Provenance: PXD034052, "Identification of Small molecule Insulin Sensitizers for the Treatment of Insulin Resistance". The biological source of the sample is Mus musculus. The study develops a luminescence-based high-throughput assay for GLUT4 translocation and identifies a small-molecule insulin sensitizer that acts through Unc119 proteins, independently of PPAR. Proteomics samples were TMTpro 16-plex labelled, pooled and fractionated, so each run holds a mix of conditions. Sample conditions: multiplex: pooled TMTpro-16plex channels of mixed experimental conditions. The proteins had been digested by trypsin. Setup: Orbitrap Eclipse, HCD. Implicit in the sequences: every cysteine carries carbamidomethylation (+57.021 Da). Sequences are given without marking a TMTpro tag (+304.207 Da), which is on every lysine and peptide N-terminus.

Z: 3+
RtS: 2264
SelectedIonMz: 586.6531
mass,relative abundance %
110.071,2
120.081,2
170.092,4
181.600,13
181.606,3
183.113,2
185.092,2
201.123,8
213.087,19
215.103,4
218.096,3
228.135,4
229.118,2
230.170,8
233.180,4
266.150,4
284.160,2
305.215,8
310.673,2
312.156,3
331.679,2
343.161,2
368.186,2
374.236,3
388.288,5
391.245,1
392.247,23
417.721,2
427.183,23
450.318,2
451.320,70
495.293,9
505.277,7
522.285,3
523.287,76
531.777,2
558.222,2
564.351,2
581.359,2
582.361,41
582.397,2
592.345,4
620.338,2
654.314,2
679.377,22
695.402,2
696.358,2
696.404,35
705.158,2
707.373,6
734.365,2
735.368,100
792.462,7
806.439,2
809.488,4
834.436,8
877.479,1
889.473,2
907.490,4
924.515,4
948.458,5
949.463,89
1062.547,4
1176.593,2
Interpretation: SMPDVDLNMK 99%
Mods: only the fixed ones; Monoisotopic mass: 1756.9349 Da; Matched intensity: 87%; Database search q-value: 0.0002; Source protein: AHNAK nucleoprotein (Ahnak, E9Q616); Protein positions: 1195-1204; Protein's organism: Mus musculus; Observed mass: 1756.937 Da; Residues the ladder does not order: none
Matched peaks: b4 at 735.368 | b6 at 949.463 | b2 at 523.287 | y1 at 451.320 | y2 at 582.361 | y3 at 696.404 | b1 at 392.247 | internal-PDVD at 427.183 | y3-NH3 at 679.377 | internal-PD at 213.087 | a2 at 495.293 | b5 at 834.436 | internal-DL-CO at 201.123 | cleaved tag at 305.215 | b2-H2O at 505.277 | y4-NH3 at 792.462 | a4 at 707.373 | y4 at 809.488 | y5-NH3 at 907.490 | a3 at 592.345 | internal-LN at 228.135 | b7 at 1062.547 | y5 at 924.515 | internal-DV at 215.103 | internal-PDV at 312.156 | a5 at 806.439 | internal-DL at 229.118 | b8 at 1176.593 | y2-H2O at 564.351 | internal-DLN at 343.161 | internal-PD-CO at 185.092 | b3 at 620.338 | internal-PDVDLN at 654.314